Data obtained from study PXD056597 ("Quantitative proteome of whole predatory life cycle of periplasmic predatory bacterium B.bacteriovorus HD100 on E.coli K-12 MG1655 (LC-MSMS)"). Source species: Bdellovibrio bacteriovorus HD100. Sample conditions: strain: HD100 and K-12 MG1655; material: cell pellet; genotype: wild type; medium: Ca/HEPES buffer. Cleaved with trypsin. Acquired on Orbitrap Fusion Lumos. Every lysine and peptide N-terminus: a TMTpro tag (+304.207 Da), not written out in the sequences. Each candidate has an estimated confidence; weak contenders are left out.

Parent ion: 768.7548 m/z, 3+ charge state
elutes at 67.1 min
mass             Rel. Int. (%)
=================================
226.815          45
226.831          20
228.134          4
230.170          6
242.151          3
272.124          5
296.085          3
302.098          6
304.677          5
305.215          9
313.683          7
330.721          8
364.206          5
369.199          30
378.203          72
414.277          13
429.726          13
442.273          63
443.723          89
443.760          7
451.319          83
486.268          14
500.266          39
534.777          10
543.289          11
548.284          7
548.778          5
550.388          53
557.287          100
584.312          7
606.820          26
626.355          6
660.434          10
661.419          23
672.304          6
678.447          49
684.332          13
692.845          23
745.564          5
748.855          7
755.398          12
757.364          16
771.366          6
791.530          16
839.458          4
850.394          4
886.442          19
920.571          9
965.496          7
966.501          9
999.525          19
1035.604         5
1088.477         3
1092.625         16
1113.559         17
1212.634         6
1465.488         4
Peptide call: HPSEMLNVGDEIQVK
Match confidence: 0.99
Modified residues: only the fixed ones
Precursor error: -0.6 ppm
Cleavages seen: 13 of 14
Protein: Small ribosomal subunit protein bS1 (rpsA, Q6MP05)
Position in protein: 263-277
Protein's organism: Bdellovibrio bacteriovorus
Precursor neutral mass: 2303.243 Da
Order not fixed by the main ion series: P2-S3
Interpreted peaks:
| m/z | ion |
|---|---|
| 228.134 | internal LN |
| 242.151 | internal IQ |
| 272.124 | internal VGD |
| 302.098 | internal GDE |
| 304.677 | b3-H2O^2 |
| 305.215 | intact tag |
| 313.683 | b3^2 |
| 369.199 | b4-H2O^2 |
| 378.203 | b4^2 |
| 414.277 | a1 |
| 442.273 | b1 |
| 443.723 | b5^2 |
| 451.319 | y1 |
| 500.266 | b6^2 |
| 548.284 | b7-H2O^2 |
| 548.778 | b7-NH3^2 |
| 550.388 | y2 |
| 557.287 | b7^2 |
| 606.820 | b8^2 |
| 626.355 | b3 |
| 660.434 | y3-H2O |
| 661.419 | y3-NH3 |
| 672.304 | internal PSEMLN |
| 678.447 | y3 |
| 684.332 | b10-NH3^2 |
| 692.845 | b10^2 |
| 748.855 | b11-NH3^2 |
| 755.398 | b4 |
| 757.364 | b11^2 |
| 791.530 | y4 |
| 886.442 | b5 |
| 920.571 | y5 |
| 999.525 | b6 |
| 1035.604 | y6 |
| 1092.625 | y7 |
| 1113.559 | b7 |
| 1212.634 | b8 |